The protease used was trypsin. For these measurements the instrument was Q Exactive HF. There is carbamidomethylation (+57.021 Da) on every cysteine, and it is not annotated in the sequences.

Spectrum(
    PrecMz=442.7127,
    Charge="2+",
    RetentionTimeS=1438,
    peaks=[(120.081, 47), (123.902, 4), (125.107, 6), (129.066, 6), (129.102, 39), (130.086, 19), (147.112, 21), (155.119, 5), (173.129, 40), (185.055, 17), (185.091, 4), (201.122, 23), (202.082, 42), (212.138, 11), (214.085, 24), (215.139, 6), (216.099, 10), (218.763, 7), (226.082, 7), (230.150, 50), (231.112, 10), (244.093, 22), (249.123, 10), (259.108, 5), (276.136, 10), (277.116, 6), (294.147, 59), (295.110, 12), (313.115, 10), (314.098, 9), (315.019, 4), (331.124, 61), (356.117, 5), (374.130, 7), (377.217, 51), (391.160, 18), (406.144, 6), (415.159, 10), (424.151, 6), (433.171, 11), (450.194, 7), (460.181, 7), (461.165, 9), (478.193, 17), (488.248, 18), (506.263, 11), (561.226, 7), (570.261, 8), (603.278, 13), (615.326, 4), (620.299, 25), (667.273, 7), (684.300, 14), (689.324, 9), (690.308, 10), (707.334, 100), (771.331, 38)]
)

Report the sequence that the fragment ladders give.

Given a precursor m/z of 442.7127 and a charge of 2+, the neutral mass equals 883.411 Da.

From a start of water plus a proton (19.018), the y ions read from the C-terminal end:
y1 147.112: +128.094 = K
y2 294.147: +147.035 = M(+15.99)
y4 570.261: +276.114 = a gap consistent with E + F
y5 684.300: +114.039 = N
y6 771.331: +87.031 = S
Step from the last y ion to MH+: 113.09 = L/I

The steps fix LSN[276.114 Da]M(ox)K, where a mass stands for residues that they leave open. Leu and Ile weigh the same, so both are written L.

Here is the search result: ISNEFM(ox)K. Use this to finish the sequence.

- EF: calculated 276.111, observed 276.114
Total: 883.411 Da calculated, 883.411 Da from the precursor.

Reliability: 99%
Assigned peaks: F immonium at 120.081, y1-H2O at 129.102, y1-NH3 at 130.086, y1 at 147.112, a2 at 173.129, b2 at 201.122, y2-CH4SO at 230.150, y2-H2O at 276.136, y2 at 294.147, int(SNE-H2O) at 313.115, int(SNE) at 331.124, y3-CH4SO at 377.217, int(NEF) at 391.160, int(EFM(ox)-H2O) at 406.144, int(EFM(ox)) at 424.151, int(SNEF) at 478.193, y4 at 570.261, y5-CH4SO at 620.299, y5-NH3 at 667.273, y5 at 684.300, y6-CH4SO at 707.334, y6 at 771.331